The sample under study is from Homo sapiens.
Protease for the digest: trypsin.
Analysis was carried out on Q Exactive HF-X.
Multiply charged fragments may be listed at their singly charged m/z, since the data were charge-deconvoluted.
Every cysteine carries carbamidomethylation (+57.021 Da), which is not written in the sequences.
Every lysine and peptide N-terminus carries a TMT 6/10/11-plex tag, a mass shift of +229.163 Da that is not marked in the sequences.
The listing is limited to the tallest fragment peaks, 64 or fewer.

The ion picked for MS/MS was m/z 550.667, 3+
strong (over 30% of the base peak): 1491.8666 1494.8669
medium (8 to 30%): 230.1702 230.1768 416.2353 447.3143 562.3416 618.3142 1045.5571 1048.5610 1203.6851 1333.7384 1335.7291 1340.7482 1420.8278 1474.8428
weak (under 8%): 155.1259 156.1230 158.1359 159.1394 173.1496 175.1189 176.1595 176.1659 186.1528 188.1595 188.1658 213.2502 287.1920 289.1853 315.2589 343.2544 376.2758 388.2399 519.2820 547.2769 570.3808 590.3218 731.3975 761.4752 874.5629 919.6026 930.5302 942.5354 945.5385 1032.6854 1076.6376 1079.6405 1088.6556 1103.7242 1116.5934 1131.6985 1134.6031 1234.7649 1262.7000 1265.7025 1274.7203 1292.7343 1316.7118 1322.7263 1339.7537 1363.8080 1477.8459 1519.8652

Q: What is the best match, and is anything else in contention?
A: GEMALKDAK [99%]

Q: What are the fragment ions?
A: 376.2758 is y1 +K, 447.3143 is y2 +A, 562.3416 is y3 +D, 919.6026 is y4 +K, 1032.6854 is y5 +L, 1103.7242 is y6 +A, 1234.7649 is y7 +M, 1363.8080 is y8 +E, 287.1920 is b1 +G, 416.2353 is b2 +E, 547.2769 is b3 +M, 618.3142 is b4 +A, 731.3975 is b5 +L, 1088.6556 is b6 +K, 1203.6851 is b7 +D, 1274.7203 is b8 +A, 388.2399 is a2, 519.2820 is a3, 590.3218 is a4, 230.1702 is tag ion

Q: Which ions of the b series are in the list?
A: b1, b2, b3, b4, b5, b6, b7 and b8.

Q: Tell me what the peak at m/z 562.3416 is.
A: m/z 562.3416 is identified as y3, representing the last 3 residues (DAK), charge 1+.

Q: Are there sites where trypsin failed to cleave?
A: 1 in total, after K6.